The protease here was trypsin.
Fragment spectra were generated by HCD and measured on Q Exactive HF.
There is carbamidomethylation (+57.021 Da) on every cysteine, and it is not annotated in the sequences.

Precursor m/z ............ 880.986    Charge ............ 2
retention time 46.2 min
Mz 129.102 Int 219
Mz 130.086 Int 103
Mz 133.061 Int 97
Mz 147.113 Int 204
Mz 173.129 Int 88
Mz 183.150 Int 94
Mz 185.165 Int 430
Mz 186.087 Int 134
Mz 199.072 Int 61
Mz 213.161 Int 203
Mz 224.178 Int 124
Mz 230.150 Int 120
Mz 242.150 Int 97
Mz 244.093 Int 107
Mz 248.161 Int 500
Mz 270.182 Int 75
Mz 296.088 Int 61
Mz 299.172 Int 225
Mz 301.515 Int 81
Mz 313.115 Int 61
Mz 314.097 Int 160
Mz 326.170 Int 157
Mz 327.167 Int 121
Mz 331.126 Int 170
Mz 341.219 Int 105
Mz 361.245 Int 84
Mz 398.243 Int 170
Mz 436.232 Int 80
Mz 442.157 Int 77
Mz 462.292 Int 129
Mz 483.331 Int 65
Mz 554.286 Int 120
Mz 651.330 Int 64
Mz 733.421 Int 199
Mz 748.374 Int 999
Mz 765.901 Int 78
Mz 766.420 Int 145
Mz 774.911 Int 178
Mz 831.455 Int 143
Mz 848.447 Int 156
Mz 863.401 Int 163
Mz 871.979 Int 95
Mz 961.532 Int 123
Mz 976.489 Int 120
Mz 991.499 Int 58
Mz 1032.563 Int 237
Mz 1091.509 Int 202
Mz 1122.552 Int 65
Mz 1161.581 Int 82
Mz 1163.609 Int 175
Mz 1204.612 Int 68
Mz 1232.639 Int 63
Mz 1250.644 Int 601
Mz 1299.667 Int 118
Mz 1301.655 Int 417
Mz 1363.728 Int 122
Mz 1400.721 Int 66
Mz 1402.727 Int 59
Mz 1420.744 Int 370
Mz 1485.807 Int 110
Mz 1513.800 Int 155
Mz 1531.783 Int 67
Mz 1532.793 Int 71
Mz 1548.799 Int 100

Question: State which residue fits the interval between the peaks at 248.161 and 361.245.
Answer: Subtraction gives 113.084, which matches the residue mass of leucine or isoleucine (L/I) (113.084).

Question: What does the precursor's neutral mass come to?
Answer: 1759.957 Da [(m/z − 1.00728) × 2].

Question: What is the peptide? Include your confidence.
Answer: VLQGLSMAIDRDTITK (almost certain, 99%)

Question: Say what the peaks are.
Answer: 147.113 -> y1, 248.161 -> y2, 361.245 -> y3, 462.292 -> y4, 733.421 -> y6, 848.447 -> y7, 961.532 -> y8, 1032.563 -> y9, 1163.609 -> y10, 1250.644 -> y11, 1363.728 -> y12, 1420.744 -> y13, 1548.799 -> y14, 774.911 -> y14^2+, 831.455 -> y15^2+, 213.161 -> b2, 341.219 -> b3, 398.243 -> b4, 1299.667 -> b12, 1400.721 -> b13, 1513.800 -> b14, 129.102 -> y1-H2O, 130.086 -> y1-NH3, 230.150 -> y2-H2O, 1232.639 -> y11-H2O, 1402.727 -> y13-H2O, 1531.783 -> y14-NH3, 765.901 -> y14-H2O^2+, 185.165 -> a2, 1485.807 -> a14, 871.979 -> p-H2O^2+, 186.087 -> int(QG), 242.150 -> int(LQ), 299.172 -> int(LQG), 1532.793 -> y14-NH3 13C
Apparently also in the isolation window: ESDQPLDLDPSQGFGR/2 at m/z 880.91, with 436.232 -> y4, 748.374 -> y7, 863.401 -> y8, 976.489 -> y9, 1091.509 -> y10, 1301.655 -> y12